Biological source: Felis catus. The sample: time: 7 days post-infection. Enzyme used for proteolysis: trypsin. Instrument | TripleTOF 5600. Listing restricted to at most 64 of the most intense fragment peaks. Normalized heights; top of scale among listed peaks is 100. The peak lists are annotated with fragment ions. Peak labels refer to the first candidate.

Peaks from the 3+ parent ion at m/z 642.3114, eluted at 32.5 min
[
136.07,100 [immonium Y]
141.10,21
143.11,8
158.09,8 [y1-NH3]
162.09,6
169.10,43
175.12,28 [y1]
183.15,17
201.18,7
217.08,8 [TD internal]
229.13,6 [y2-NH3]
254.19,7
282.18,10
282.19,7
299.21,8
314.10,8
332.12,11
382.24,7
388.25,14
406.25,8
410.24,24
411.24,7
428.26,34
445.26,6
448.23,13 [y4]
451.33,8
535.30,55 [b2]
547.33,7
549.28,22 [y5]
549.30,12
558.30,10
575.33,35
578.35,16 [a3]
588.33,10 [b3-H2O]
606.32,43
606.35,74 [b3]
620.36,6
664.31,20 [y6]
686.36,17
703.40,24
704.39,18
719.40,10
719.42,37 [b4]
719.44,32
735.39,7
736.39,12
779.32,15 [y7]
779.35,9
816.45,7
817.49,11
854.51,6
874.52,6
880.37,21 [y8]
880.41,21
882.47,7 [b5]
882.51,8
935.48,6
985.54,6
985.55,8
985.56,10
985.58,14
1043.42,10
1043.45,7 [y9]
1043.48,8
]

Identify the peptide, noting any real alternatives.
#1 [+304.2054]-TEALYYTDDTAMAR (confident)

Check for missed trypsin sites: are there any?
No.

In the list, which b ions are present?
b2, b3, b4 and b5.

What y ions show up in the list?
y1, y4, y5, y6, y7, y8 and y9.